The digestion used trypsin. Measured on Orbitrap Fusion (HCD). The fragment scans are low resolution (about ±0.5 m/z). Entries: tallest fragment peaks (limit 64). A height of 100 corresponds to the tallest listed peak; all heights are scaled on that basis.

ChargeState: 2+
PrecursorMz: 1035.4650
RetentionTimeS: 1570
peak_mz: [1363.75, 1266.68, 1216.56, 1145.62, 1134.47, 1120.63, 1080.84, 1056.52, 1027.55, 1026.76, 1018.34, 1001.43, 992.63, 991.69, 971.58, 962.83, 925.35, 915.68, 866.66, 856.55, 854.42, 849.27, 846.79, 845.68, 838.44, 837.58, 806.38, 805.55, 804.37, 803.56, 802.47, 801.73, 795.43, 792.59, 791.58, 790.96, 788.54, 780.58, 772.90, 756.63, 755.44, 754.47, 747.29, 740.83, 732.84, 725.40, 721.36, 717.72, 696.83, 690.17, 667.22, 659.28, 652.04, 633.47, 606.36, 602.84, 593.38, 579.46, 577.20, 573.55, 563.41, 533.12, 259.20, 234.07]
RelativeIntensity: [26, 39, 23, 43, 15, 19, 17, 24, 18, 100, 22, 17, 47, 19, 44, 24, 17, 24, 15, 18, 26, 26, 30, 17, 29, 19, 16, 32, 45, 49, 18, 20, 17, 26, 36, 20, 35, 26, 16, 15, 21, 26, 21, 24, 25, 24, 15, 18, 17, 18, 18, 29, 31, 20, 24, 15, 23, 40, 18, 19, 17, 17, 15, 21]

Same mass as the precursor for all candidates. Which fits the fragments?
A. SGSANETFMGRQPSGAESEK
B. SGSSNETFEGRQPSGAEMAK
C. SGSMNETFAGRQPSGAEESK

Option C: SGSMNETFAGRQPSGAEESK.

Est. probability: 99%
Labelled peaks: 563.41 is y(5) | 573.55 is y(11)^2 | 606.36 is b(6) | 788.54 is y(15)-18^2 | 854.42 is b(8) | 925.35 is b(9) | 1026.76 is parent-18^2 | 1120.63 is b(11)-18 | 1145.62 is y(11) | 1216.56 is y(12) | 1266.68 is b(12) | 1363.75 is y(13)